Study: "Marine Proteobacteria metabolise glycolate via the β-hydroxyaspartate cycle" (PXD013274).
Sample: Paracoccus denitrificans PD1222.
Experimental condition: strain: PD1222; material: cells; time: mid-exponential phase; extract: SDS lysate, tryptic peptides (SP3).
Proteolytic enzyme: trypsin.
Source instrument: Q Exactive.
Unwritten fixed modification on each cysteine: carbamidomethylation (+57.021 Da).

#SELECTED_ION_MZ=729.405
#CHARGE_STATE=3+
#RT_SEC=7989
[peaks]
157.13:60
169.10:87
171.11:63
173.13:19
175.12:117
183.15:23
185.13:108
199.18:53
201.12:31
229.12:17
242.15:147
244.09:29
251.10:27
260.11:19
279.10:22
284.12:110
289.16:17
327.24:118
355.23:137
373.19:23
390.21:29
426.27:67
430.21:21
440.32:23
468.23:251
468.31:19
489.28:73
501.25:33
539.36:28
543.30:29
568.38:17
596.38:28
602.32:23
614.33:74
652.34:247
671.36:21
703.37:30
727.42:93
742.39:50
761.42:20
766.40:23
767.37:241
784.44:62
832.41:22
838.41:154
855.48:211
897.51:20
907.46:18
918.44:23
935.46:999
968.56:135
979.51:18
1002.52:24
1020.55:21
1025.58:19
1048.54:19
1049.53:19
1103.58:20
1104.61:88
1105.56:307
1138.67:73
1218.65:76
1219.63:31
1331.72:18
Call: IAGILAGMQLIGLPADYVNTR
Probability: 99%
Also possible: none in contention
Molecular formula: C98H164N26O28S | Theoretical neutral mass: 2185.1929 Da | Matched intensity: 82% | Bonds covered: 18 of 20 | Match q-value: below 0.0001 | Source protein: Peptidase M16 domain protein (Pden_2714, A1B5K4) | Order not shown by the fragments: I1-A2, N19-T20
Ion assignments: 157.13 a2, 169.10 int. PA, 171.11 int. GI, 175.12 y1, 185.13 b2, 242.15 b3, 251.10 int. DY-CO, 260.11 int. MQ, 279.10 int. DY, 284.12 int. PAD, 327.24 a4, 355.23 b4, 373.19 y3-NH3, 390.21 y3, 430.21 int. GMQL, 440.32 a5, 468.23 y8(2+), 468.31 b5, 489.28 y4, 539.36 b6, 568.38 a7, 596.38 b7, 652.34 y5, 727.42 b8, 767.37 y6, 838.41 y7, 855.48 b9, 918.44 y8-NH3, 935.46 y8, 968.56 b10, 1048.54 y9, 1049.53 y9 iso1, 1105.56 y10, 1138.67 b12, 1218.65 y11, 1331.72 y12